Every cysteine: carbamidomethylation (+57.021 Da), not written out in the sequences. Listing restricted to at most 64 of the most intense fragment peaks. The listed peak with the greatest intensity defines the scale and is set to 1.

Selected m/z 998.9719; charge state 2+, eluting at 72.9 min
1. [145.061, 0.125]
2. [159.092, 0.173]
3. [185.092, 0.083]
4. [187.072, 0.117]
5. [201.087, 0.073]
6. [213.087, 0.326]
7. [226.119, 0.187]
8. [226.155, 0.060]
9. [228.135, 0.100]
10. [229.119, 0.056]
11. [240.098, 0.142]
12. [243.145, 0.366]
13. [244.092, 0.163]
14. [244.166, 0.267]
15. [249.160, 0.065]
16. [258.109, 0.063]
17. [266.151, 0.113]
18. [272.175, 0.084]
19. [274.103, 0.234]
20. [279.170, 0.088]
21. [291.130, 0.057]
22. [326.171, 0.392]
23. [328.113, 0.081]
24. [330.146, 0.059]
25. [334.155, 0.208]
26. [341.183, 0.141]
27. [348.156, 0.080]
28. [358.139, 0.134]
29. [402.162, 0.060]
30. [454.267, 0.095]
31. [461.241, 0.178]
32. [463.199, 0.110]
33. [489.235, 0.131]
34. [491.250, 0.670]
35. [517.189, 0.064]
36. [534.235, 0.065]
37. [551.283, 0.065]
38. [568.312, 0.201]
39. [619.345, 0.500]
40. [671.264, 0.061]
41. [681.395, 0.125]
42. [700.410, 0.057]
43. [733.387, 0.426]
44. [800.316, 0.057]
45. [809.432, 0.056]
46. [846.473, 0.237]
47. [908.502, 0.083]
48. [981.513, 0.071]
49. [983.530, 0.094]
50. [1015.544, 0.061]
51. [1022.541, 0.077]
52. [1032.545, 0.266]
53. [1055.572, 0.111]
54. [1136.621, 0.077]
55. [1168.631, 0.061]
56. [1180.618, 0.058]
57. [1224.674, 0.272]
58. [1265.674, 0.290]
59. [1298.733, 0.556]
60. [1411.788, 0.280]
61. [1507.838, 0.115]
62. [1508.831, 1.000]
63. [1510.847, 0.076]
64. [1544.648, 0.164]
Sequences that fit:
* SGEQDTAEFWINKPDLF - very high
Calculated monoisotopic mass: 1995.9214 Da | Intensity explained: 35% | Protein match: DUF1858 domain-containing protein (FUT82_08660, A0A0B7GPE6) | Protein positions: 354-370 | Observed mass: 1995.929 Da | Cleavage: one end was not made by the enzyme
Annotation: 279.170 [y2] | 491.250 [y4] | 619.345 [y5] | 733.387 [y6] | 846.473 [y7] | 1032.545 [y8] | 145.061 [b2] | 274.103 [b3] | 402.162 [b4] | 517.189 [b5] | 671.264 [b7-H2O] | 326.171 [int PDL] | 330.146 [int AEF-H2O] | 341.183 [int KPD] | 348.156 [int AEF] | 454.267 [int KPDL] | 463.199 [int EFW] | 534.235 [int AEFW] | 159.092 [immonium W]

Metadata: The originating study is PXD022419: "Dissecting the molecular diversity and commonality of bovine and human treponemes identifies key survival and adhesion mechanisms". Experimental condition: organism: Treponema phagedenis; material: cell pellet. The peptides come from proteins digested with trypsin. MS/MS acquired on Q Exactive.